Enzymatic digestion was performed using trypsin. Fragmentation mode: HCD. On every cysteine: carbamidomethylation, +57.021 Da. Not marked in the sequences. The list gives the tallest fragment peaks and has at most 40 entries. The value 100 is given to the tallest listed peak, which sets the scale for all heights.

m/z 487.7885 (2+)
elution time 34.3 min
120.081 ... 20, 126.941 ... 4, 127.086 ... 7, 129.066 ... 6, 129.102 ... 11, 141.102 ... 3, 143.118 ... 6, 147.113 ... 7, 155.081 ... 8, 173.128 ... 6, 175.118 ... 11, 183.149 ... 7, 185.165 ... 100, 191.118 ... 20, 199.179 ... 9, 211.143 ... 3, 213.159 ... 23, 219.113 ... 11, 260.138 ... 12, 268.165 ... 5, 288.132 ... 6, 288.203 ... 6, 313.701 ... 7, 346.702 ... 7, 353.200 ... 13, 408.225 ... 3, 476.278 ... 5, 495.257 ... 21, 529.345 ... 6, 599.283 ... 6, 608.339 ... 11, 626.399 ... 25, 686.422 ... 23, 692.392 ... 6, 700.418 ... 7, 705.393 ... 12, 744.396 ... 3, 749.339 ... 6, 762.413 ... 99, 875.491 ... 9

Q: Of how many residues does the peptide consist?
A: The peptide is 9 residues long.

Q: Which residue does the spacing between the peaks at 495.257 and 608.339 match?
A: They sit 113.082 apart, and that matches leucine or isoleucine (L/I) (residue mass 113.084).

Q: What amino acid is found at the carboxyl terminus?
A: Lysine [K].

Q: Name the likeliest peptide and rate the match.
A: VIGPLSNFK, 0.99

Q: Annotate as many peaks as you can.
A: 120.081 (F immonium) | 127.086 (int. GP-CO) | 129.102 (y1-H2O) | 147.113 (y1) | 155.081 (int. GP) | 183.149 (int. PL-CO) | 185.165 (a2) | 211.143 (int. PL) | 213.159 (b2) | 268.165 (int. IGP) | 353.200 (y6 2+) | 408.225 (y3) | 495.257 (y4) | 608.339 (y5) | 705.393 (y6) | 744.396 (y7-H2O) | 762.413 (y7) | 875.491 (y8)

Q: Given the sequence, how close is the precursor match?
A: We calculate m/z 487.7871, so the error is +2.8 ppm.

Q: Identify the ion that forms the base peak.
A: The peak at m/z 185.165 is the ion a2, which here means the first 2 residues (VI), charge 1+, minus CO.

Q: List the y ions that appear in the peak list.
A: y1, y3, y4, y5, y6, y7 and y8.

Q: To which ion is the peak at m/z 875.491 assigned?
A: You are looking at y8 at m/z 875.491, which corresponds to the last 8 residues (IGPLSNFK), charge 1+.